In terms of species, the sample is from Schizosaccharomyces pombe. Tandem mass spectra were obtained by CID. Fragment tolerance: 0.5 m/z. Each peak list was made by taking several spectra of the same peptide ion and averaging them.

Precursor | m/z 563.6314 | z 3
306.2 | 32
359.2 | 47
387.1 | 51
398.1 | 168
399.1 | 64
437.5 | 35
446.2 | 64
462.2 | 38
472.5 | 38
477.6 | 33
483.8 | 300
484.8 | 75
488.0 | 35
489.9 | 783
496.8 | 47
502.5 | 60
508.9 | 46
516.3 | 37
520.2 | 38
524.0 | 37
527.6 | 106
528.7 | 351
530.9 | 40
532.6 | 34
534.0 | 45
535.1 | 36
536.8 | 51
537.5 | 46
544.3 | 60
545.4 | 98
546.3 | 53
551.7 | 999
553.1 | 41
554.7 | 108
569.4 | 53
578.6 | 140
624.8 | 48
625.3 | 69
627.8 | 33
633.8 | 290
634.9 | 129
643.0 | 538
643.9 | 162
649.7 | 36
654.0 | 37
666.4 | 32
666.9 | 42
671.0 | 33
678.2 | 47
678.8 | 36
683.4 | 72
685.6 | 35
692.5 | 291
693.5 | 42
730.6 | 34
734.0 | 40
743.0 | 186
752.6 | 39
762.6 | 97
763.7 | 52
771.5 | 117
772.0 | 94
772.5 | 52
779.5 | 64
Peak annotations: 643.0: y10^2+; 692.5: y11^2+; 633.8: y10-H2O^2+; 743.0: y12^2+; 578.6: y9^2+; 771.5: y13^2+; 544.3: y4; 306.2: b3
Shortlist:
#1 FGTVEYTPIHFLHK (near certain, 99%)
Calculated mass: 1687.8722 Da
Intensity explained: 24%
Bonds covered: 6 of 13
From protein: Alpha,alpha-trehalose-phosphate synthase [UDP-forming] (tps1, P40387)
Residues: 356-369
Order not shown by the fragments: Y6-H10, F11-K14